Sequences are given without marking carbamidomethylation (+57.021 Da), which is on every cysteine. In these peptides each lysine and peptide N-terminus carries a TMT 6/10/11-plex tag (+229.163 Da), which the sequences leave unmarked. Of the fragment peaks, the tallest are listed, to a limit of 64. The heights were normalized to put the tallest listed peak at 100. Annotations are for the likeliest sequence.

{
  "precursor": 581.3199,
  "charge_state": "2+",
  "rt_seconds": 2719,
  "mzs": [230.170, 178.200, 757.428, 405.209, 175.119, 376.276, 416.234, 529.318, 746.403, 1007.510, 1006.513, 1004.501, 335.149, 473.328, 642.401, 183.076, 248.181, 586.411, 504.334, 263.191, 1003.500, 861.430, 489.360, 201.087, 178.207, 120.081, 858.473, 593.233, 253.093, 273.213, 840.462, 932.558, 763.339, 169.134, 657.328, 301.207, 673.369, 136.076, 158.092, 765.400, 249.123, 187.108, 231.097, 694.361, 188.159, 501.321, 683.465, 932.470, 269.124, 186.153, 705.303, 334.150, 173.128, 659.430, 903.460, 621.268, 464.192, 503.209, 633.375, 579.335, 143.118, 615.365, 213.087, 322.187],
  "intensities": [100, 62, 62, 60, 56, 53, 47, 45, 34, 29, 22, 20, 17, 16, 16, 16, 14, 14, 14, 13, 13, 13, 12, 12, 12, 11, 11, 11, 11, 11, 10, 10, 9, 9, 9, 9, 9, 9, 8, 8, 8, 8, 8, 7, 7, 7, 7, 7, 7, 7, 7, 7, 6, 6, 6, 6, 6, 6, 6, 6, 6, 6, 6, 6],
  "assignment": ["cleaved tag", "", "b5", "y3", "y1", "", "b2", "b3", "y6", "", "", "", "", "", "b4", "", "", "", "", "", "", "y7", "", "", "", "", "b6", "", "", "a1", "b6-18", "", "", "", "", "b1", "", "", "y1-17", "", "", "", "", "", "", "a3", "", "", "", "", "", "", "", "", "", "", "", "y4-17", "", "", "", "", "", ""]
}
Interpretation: ADLIDTER (0.99)
Precursor error: +1.1 ppm
Explained intensity: 46%
Cleavages seen: 7 of 7
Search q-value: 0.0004
From protein: Macrophage scavenger receptor types I and II (Msr1, P30204)
Residues: 137-144
Organism: Mus musculus
Measured neutral mass: 1160.625 Da

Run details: The biological source of the sample is Mus musculus. The sample: run type: fraction series; material: liver; genotype: Hlcs floxed; time: 24 h fasted; tmt mix: eGFP-injected control and iCre-injected Hlcs liver knockout; fraction: 24. Peptides were produced with trypsin as the protease. Acquired on Orbitrap Fusion Lumos with HCD.